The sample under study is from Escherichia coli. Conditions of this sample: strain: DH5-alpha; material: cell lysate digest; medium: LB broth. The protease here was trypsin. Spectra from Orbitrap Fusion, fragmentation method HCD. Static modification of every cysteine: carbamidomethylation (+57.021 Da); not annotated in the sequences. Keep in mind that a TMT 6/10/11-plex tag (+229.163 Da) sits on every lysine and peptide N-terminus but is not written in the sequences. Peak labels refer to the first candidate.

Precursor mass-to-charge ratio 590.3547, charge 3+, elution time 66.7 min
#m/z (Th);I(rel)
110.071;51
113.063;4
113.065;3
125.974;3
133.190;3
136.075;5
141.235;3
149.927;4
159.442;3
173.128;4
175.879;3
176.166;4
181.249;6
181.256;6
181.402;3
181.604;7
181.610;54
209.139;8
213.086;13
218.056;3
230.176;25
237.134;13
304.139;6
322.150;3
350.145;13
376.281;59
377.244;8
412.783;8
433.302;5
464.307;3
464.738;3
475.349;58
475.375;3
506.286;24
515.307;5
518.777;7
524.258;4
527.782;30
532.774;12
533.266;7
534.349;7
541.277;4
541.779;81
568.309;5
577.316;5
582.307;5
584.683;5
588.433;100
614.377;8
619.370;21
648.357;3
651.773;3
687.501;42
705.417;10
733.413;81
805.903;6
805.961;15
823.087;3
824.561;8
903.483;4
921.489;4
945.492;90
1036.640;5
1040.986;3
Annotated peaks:
- 376.281: y1 +K
- 475.349: y2 +V
- 588.433: y3 +L
- 687.501: y4 +V
- 824.561: y5 +H
- 412.783: y5^2
- 1036.640: y7 +PD
- 377.244: b1 +F
- 506.286: b2 +E
- 619.370: b3 +L
- 733.413: b4 +N
- 945.492: b6 +PD
- 541.779: b7^2 +H
- 532.774: b7-H2O^2
- 533.266: b7-NH3^2
- 582.307: b8-H2O^2
- 705.417: a4
- 584.683: precursor-NH3^3
- 209.139: internal HV-CO
- 213.086: internal PD
- 237.134: internal HV
- 110.071: imm. H
First choice: FELNPDHVLVK
How sure: 99%
Theoretical neutral mass: 1768.0289 Da
Precursor error: +7.5 ppm
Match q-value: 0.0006
Taxon: Escherichia coli
Measured neutral mass: 1768.042 Da
Cleavage: one end was not made by the enzyme